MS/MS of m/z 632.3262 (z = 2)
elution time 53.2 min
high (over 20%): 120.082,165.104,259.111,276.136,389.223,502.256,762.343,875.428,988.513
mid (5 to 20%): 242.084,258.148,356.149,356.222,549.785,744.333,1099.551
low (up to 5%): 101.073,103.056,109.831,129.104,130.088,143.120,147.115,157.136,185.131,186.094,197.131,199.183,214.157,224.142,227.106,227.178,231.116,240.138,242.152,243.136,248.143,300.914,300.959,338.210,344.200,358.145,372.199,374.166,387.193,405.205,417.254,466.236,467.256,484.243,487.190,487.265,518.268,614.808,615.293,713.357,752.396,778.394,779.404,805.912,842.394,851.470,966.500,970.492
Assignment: FQLLEMPEEK
How sure: 0.99
Close rivals: nothing close
PTMs: none
Formula: C57H90N12O18S
Theoretical neutral mass: 1262.6217 Da
Precursor error: +12.8 ppm
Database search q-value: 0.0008
Fragment ions: 101.07 [Imm-Q], 120.08 [Imm-F], 129.10 [y1-H2O], 130.09 [y1-NH3], 147.12 [y1], 199.18 [int. LL-CO], 214.16 [int. QL-CO], 227.11 [int. PE], 227.18 [int. LL], 242.15 [int. QL], 243.14 [int. LE], 248.14 [a2], 258.15 [y2-H2O], 259.11 [b2-NH3], 276.14 [b2], 338.21 [int. LLE-H2O], 356.15 [int. PEE], 356.22 [int. LLE], 358.15 [int. EMP], 372.20 [b3-NH3], 387.19 [y3-H2O], 389.22 [b3], 405.21 [y3], 484.24 [y4-H2O], 487.19 [int. EMPE], 487.27 [int. LLEM], 502.26 [y4], 549.79 [y9-H2O++], 615.29 [y5-H2O], 744.33 [y6-H2O], 762.34 [y6], 875.43 [y7], 988.51 [y8], 1099.55 [y9-NH3]

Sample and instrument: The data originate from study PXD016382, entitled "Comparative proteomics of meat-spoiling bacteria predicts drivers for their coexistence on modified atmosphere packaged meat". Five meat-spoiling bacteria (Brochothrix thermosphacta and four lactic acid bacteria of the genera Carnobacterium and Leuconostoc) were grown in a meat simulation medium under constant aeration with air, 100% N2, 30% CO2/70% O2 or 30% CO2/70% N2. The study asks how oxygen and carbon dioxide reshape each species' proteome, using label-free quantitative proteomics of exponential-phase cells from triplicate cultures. Protease: trypsin. Instrument used: Q Exactive HF-X. Fragmentation used: HCD.